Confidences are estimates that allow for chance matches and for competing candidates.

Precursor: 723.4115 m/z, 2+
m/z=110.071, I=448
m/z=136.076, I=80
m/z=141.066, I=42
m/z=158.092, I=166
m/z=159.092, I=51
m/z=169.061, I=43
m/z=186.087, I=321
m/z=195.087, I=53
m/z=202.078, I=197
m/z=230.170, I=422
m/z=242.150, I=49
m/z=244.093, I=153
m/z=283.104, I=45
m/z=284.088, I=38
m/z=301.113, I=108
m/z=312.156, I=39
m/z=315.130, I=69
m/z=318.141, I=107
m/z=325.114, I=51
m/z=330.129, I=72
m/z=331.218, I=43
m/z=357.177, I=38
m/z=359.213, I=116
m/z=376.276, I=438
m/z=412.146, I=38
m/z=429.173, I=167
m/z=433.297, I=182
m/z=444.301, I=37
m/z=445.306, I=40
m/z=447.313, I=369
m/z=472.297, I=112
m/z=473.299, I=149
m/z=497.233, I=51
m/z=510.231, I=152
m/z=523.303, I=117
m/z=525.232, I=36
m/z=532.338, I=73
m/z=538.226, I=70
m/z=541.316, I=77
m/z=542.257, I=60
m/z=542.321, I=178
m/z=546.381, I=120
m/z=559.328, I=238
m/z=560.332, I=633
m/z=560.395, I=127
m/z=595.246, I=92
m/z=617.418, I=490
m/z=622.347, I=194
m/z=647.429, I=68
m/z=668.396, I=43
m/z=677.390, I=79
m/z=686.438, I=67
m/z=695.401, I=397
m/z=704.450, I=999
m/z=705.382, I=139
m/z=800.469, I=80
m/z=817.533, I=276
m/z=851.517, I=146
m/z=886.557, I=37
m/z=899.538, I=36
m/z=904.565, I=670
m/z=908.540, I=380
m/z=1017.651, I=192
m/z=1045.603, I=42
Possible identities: {"NADQLSLSGLAK[+229.1629]": "99%"}
PTMs: a TMT 6/10/11-plex tag on K12; Elemental formula: C59[13C]4H109N16[15N]O21; Explained intensity: 51%; Cleavages seen: 10 of 11; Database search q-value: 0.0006; Neutral mass: 1444.808 Da; Order not shown by the fragments: N1-A2
Marked peaks: {"158.092": "a2", "169.061": "b2-NH3", "186.087": "b2", "230.170": "tag ion", "242.150": "int(QL)", "244.093": "int(DQ)", "283.104": "b3-H2O", "284.088": "b3-NH3", "301.113": "b3", "315.130": "int(ADQ)", "357.177": "int(DQL)", "376.276": "y1", "412.146": "b4-NH3", "429.173": "b4", "447.313": "y2", "525.232": "b5-NH3", "542.257": "b5", "560.395": "y3", "617.418": "y4", "686.438": "y5-H2O", "704.450": "y5", "817.533": "y6", "886.557": "y7-H2O", "904.565": "y7", "1017.651": "y8"}

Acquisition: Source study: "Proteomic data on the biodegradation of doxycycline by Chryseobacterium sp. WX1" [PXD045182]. Sample organism: Chryseobacterium sp. P567. Experimental condition: strain: WX1; material: cells; time: 24 h; medium: doxycycline degradation medium. Proteolysis was carried out with trypsin. Which instrument and fragmentation? Orbitrap Exploris 480 and HCD.